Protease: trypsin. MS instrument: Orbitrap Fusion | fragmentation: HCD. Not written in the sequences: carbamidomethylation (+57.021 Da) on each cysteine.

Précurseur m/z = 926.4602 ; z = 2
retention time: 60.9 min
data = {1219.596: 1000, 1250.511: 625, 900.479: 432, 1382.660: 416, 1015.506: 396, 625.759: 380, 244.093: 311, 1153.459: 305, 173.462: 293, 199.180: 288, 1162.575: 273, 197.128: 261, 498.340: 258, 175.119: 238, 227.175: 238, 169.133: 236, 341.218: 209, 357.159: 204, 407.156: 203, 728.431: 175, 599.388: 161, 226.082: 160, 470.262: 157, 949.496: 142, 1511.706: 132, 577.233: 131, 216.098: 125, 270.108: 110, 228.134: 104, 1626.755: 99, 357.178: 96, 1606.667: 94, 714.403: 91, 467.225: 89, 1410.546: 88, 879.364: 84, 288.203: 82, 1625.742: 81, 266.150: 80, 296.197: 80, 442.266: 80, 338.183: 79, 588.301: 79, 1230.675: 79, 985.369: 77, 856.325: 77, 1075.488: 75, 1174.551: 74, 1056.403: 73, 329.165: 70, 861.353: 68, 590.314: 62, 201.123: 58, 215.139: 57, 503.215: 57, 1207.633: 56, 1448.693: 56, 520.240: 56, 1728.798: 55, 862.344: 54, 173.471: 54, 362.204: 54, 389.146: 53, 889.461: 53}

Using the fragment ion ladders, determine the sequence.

The precursor sits at m/z 926.4602 with charge 2+, so the neutral mass is 1850.906 Da.

y series, read from the C-terminus, beginning at water plus a proton (19.018):
y1 175.119: +156.101 = R
y2 288.203: +113.084 = L/I
y4 498.340: +210.137 = a gap consistent with L/I + P
y5 599.388: +101.048 = T
y6 728.431: +129.043 = E
y8 900.479: +172.048 = a gap consistent with D + G
y9 1015.506: +115.027 = D
y10 1162.575: +147.069 = F
y11 1219.596: +57.021 = G
y12 1382.660: +163.064 = Y
y13 1511.706: +129.046 = E
y14 1625.742: +114.036 = N
Taking the last y ion from MH+ leaves 226.17 = maybe L/I + L/I

The b ions, taken from the N-terminus, build up from a proton (1.007):
b2 227.175: +226.168 = maybe L/I + L/I
b3 341.218: +114.043 = N
b4 470.262: +129.044 = E

From these steps alone: (226.168 Da)NEYGFD(172.048 Da)ET(210.137 Da)LR. L stands for leucine or isoleucine, which have the same mass.

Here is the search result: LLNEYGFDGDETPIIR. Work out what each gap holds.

Gap 226.168 -> LL (226.168)
Gap 172.048 -> GD (172.048)
Gap 210.137 -> PI (210.137)
Whole peptide: calculated 1850.905 Da, measured 1850.906.

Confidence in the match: very strong
Matched peaks: y(1) = 175.119 | a(2) = 199.180 | int. NE-CO = 216.098 | int. NE-H2O = 226.082 | b(2) = 227.175 | int. LN = 228.134 | int. NE = 244.093 | y(2) = 288.203 | b(3) = 341.218 | int. LNE = 357.178 | int. NEY-H2O = 389.146 | int. NEY = 407.156 | a(4) = 442.266 | b(4) = 470.262 | y(4) = 498.340 | int. LNEY = 520.240 | y(5) = 599.388 | y(6) = 728.431 | y(8) = 900.479 | y(9) = 1015.506 | y(10) = 1162.575 | y(11) = 1219.596 | y(12) = 1382.660 | y(13) = 1511.706 | y(14) = 1625.742 | y(14) isotope = 1626.755